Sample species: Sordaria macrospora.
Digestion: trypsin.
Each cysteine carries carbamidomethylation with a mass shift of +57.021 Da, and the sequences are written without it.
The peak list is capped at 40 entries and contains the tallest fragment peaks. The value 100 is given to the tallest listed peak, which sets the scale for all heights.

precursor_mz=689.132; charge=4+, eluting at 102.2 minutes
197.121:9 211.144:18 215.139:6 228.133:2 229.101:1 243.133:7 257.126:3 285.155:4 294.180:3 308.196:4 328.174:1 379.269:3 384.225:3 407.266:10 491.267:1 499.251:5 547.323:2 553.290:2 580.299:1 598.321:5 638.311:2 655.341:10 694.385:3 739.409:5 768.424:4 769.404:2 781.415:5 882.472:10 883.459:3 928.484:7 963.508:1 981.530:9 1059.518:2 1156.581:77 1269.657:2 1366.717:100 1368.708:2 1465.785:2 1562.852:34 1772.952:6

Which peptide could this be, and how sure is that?
IEAGQVGINVPIPVPLPMFSFTGNKK
Chance of being right: 99%

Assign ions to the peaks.
y12+ at 1366.717 | y10+ at 1156.581 | y14+ at 1562.852 | int. PI at 211.144 | b7+ at 655.341 | int. VPIP at 407.266 | b9+ at 882.472 | b10+ at 981.530 | b2+ at 243.133 | y8+ at 928.484 | y16+ at 1772.952 | a2+ at 215.139 | b6+ at 598.321 | y7+ at 781.415 | b5+ at 499.251 | int. PIP at 308.196 | int. GQV at 285.155 | b8+ at 768.424 | int. PVP at 294.180 | int. VGIN at 384.225 | int. AGQ at 257.126 | y6+ at 694.385 | b7-NH3+ at 638.311 | int. QV at 228.133 | y11+ at 1269.657 | y5+ at 547.323 | y9+ at 1059.518 | y13+ at 1465.785 | int. PM at 229.101 | b10-H2O+ at 963.508 | b6-H2O+ at 580.299